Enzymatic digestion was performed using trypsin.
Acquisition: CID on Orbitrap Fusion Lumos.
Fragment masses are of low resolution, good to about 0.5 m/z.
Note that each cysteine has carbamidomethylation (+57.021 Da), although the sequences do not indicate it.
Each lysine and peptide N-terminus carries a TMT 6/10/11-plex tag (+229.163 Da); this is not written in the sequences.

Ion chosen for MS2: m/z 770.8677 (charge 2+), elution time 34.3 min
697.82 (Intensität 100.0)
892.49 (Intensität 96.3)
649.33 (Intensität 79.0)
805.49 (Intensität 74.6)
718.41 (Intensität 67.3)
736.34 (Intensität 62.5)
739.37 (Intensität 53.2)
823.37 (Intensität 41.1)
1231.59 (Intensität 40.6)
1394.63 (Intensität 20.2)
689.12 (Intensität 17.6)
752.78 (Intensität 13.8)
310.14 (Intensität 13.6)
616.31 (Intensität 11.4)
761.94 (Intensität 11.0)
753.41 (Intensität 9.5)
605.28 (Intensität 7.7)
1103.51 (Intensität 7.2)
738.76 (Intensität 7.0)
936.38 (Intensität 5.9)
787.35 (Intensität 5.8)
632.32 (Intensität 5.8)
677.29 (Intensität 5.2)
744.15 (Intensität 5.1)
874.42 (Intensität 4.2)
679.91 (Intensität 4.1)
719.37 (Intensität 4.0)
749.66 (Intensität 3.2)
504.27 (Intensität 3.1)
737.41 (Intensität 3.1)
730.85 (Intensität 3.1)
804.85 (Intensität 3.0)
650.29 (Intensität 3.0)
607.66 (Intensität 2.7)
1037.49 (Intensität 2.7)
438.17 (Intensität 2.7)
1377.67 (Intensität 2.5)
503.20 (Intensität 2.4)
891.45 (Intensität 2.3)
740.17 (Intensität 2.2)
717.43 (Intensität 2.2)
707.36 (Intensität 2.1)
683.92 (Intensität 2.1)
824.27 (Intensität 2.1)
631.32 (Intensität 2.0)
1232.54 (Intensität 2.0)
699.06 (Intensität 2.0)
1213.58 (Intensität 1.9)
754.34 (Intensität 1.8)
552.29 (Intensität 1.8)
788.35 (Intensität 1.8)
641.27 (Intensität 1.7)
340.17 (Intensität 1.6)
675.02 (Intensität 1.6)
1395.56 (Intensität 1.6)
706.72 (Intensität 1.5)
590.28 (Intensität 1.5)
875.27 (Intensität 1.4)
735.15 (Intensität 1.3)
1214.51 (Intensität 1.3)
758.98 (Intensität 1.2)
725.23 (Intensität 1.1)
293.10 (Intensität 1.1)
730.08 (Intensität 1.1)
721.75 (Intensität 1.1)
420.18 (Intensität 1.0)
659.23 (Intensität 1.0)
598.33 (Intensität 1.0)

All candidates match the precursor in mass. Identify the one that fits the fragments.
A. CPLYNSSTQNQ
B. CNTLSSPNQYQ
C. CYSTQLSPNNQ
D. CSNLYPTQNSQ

B; CNTLSSPNQYQ. The b and y ions that match come to 1 for A, 16 for B, 1 for C and 1 for D.

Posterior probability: 0.99
What each peak is: 310.14 -> y2, 438.17 -> y3, 504.27 -> b2, 552.29 -> y4, 605.28 -> b3, 631.32 -> y5-H2O, 632.32 -> y5-NH3, 649.33 -> y5, 650.29 -> y5 M+1, 718.41 -> b4, 736.34 -> y6, 737.41 -> y6 M+1, 761.94 -> precursor-H2O++, 787.35 -> b5-H2O, 805.49 -> b5, 823.37 -> y7, 824.27 -> y7 M+1, 874.42 -> b6-H2O, 875.27 -> b6-H2O M+1, 892.49 -> b6, 936.38 -> y8, 1037.49 -> y9, 1103.51 -> b8, 1213.58 -> b9-H2O, 1231.59 -> b9, 1232.54 -> b9 M+1, 1377.67 -> b10-NH3, 1394.63 -> b10, 1395.56 -> b10 M+1